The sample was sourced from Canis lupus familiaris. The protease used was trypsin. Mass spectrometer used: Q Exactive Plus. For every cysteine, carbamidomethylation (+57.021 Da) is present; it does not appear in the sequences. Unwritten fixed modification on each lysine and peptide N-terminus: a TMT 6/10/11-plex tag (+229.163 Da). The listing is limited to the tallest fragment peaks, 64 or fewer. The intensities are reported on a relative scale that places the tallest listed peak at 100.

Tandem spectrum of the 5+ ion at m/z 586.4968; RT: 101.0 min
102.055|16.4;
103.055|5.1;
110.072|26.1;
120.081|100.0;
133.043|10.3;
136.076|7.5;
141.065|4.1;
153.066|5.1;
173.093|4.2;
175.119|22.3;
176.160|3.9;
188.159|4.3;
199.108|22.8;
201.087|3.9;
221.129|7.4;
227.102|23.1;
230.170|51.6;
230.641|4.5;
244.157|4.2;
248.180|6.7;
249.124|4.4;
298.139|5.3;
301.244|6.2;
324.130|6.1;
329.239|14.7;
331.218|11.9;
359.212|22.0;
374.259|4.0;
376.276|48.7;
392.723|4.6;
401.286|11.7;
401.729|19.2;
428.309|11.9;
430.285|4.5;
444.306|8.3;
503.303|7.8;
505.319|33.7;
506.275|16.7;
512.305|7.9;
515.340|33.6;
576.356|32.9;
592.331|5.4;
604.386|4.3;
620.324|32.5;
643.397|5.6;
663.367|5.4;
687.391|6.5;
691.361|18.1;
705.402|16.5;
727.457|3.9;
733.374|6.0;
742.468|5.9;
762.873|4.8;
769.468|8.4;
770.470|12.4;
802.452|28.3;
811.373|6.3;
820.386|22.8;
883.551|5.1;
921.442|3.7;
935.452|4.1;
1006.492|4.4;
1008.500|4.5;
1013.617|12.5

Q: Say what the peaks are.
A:
m/z 376.276: y1
m/z 505.319: y2
m/z 576.356: y3
m/z 705.402: y4
m/z 802.452: y5
m/z 401.729: y5++
m/z 359.212: b1
m/z 506.275: b2
m/z 620.324: b3
m/z 691.361: b4
m/z 921.442: b6
m/z 762.873: b11++
m/z 820.386: b12++
m/z 244.157: y2-H2O++
m/z 687.391: y4-H2O
m/z 392.723: y5-H2O++
m/z 811.373: b12-H2O++
m/z 331.218: a1
m/z 592.331: a3
m/z 663.367: a4
m/z 173.093: int. AE-CO
m/z 199.108: int. PE-CO
m/z 201.087: int. AE
m/z 221.129: int. TF-CO
m/z 227.102: int. PE
m/z 249.124: int. TF
m/z 298.139: int. PEA
m/z 324.130: int. HAD
m/z 102.055: E immonium
m/z 110.072: H immonium
m/z 120.081: F immonium
m/z 133.043: C(cam) immonium
m/z 230.170: cleaved tag

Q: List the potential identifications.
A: EFNAETFTFHADLCTLPEAEK
Confidence: 0.99

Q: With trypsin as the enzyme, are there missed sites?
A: It has none.

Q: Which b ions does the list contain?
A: b1, b2, b3, b4, b6, b11 and b12.

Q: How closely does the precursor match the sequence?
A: The mass error is +2.0 ppm, as the calculated m/z is 586.4956.

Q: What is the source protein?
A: Albumin (ALB, P49822), residues 525 to 545.